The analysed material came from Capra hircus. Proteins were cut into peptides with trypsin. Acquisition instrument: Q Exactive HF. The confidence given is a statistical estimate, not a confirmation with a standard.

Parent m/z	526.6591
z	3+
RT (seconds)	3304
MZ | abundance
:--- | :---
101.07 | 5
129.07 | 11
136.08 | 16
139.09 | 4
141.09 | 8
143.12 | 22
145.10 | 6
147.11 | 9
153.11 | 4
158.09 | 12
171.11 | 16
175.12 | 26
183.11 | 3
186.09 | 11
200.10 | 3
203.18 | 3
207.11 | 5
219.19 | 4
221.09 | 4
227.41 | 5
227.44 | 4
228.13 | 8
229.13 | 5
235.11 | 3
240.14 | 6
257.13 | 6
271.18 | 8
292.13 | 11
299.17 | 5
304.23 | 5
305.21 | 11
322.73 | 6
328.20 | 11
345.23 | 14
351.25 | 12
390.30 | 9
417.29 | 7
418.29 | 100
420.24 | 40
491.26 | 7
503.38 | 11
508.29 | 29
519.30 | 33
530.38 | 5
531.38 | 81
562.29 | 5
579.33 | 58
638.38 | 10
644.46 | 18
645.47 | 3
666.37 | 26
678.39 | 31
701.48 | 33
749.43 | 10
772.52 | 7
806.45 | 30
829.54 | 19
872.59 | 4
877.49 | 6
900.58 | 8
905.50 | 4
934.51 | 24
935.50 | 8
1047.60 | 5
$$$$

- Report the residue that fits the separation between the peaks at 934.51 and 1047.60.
  Peak-to-peak difference 113.09; matches leucine or isoleucine (L/I), residue mass 113.08.

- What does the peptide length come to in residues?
  The peptide has 13 residues.

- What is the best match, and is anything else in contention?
  (+304.21)-LLLGAGAVAYGIR, probability 0.99

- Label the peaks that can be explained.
  y1 at 175.12, y3 at 345.23, y4 at 508.29, y5 at 579.33, y6 at 678.39, y7 at 749.43, y8 at 806.45, y9 at 877.49, y10 at 934.51, y11 at 1047.60, b1 at 418.29, b2 at 531.38, b3 at 644.46, b4 at 701.48, b5 at 772.52, b6 at 829.54, b7 at 900.58, y1-NH3 at 158.09, y2-NH3 at 271.18, y3-NH3 at 328.20, y4-NH3 at 491.26, y5-NH3 at 562.29, a1 at 390.30, a2 at 503.38, a7 at 872.59, internal-GA-CO at 101.07, internal-GA at 129.07, internal-LG-CO at 143.12, internal-LG at 171.11, internal-GAG at 186.09, internal-AGA at 200.10, internal-AY-CO at 207.11, internal-YG at 221.09, internal-GAV at 228.13, internal-AY at 235.11, internal-GAGA at 257.13, internal-AYG at 292.13, internal-LGAG at 299.17, imm Y at 136.08

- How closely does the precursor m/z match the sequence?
  The deviation from the calculated m/z of 526.6609 is -3.4 ppm.

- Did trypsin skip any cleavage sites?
  The peptide contains none.

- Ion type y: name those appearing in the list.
  y1, y3, y4, y5, y6, y7, y8, y9, y10 and y11.

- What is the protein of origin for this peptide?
  Prohibitin (PHB2, A0A452EYS8), residues 25 to 37; it is shared, with other genes numbering 1.